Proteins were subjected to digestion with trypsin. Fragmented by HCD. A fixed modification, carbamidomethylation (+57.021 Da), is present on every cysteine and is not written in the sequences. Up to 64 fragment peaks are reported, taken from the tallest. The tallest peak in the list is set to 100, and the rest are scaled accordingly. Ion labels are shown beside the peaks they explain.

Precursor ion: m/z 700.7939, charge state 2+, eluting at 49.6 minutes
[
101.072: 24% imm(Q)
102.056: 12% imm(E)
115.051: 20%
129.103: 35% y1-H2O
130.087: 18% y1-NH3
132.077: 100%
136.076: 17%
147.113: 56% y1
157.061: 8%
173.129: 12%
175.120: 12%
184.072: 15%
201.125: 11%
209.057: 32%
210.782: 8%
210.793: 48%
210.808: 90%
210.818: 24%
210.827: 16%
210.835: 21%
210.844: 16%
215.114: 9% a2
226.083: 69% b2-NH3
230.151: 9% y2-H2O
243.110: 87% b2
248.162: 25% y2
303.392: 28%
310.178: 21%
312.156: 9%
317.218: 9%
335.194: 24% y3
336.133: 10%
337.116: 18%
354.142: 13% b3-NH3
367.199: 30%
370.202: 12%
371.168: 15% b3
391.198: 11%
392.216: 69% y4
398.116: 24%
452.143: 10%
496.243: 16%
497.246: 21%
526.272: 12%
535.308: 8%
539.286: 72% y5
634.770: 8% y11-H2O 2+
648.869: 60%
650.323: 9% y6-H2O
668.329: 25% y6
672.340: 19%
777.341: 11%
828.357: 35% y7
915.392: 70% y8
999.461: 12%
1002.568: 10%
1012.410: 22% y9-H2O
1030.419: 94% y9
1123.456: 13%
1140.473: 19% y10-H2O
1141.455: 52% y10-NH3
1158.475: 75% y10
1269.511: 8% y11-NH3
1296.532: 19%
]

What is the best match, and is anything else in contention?
NQQDSCEFGSTK [0.99]

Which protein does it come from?
Phosphate carrier protein, mitochondrial (Mpcp2, Q9XZE4), residues 49 to 60.

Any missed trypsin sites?
No missed cleavages.

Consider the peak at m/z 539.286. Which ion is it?
The peak at m/z 539.286 is y5: the last 5 residues (FGSTK), charge 1+.

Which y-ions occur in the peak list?
y1, y2, y3, y4, y5, y6, y7, y8, y9 and y10.